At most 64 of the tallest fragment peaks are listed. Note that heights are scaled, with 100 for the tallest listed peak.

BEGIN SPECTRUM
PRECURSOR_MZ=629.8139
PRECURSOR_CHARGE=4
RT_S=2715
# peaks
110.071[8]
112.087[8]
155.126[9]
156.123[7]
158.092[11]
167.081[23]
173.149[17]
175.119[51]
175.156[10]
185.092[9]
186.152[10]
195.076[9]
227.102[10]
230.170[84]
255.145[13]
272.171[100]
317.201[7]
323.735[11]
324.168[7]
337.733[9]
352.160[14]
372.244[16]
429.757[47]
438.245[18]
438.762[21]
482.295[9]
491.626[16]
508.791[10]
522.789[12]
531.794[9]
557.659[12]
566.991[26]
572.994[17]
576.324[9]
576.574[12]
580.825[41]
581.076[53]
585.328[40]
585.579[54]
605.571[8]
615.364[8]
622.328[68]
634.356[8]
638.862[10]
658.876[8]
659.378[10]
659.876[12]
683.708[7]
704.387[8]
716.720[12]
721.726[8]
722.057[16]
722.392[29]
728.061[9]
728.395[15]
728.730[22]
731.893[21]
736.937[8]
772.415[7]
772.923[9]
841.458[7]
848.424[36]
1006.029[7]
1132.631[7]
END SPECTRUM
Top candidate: [TMT6plex]-SK[TMT6plex]S[Phospho]DGEAK[TMT6plex]PEPSPS[Phospho]PR (good); else [TMT6plex]-SK[TMT6plex]S[Phospho]DGEAK[TMT6plex]PEPS[Phospho]PSPR (speculative)
Formula: C93[13C]12H175N24[15N]3O39P2
Precursor mass error: -2.6 ppm
Bond coverage: 5 of 15
Protein: DNA (cytosine-5)-methyltransferase 1 (DNMT1, P26358)
Position in protein: 141-156
Species: Homo sapiens
Stretches of unproven order: D4-S14
Peak assignments, assuming the first: R-NH3 immonium 112.087, y1-NH3 158.092, y1 175.119, intact tag 230.170, y2-NH3 255.145, y2 272.171, b1 317.201, b2^2+ 337.733, b3-H3PO4^2+ 372.244, b4-H3PO4^2+ 429.757, y4-H3PO4 438.245, b6-H3PO4^2+ 522.789, int(GEAK[TMT6plex]) 615.364, y6-H3PO4 622.328, y10-H3PO4^2+ 638.862, y12-H3PO4^2+ 731.893, b8-H3PO4^2+ 736.937, b3 841.458, y8-H3PO4 848.424

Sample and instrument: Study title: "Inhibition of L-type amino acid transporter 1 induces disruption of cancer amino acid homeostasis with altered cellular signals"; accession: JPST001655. The specimen is from Homo sapiens. Tryptic phosphopeptides enriched by Fe(III)-IMAC, TMT 10-plex labeled, mixed, high pH C18 fractionated; nano LC-MS/MS on Q Exactive, MS2-based TMT quantitation. Sample conditions: material: biliary tract cancer cells; strain: KKU-100; time: 15 min; extract: Fe(III)-IMAC phosphopeptide enrichment. Protease: trypsin. What were the spectra measured on? Q Exactive.